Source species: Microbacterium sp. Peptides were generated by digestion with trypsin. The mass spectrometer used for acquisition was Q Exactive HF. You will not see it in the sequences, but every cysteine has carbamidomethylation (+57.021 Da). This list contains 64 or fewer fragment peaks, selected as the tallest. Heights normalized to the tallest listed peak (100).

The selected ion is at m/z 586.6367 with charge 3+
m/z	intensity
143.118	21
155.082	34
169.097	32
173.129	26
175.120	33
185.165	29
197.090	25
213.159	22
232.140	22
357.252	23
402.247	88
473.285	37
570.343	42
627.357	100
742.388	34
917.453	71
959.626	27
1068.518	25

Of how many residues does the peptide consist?
17 residues in total.

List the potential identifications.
{"VNGFRLDDVDGPAAVGR": "high, 99%"}

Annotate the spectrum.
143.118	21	n/a
155.082	34	GP internal
169.097	32	PA internal
173.129	26	n/a
175.120	33	y1
185.165	29	n/a
197.090	25	b2-NH3
213.159	22	n/a
232.140	22	y2
357.252	23	n/a
402.247	88	y4
473.285	37	y5
570.343	42	y6
627.357	100	y7
742.388	34	y8
917.453	71	b8
959.626	27	n/a
1068.518	25	n/a

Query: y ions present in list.
y1, y2, y4, y5, y6, y7 and y8.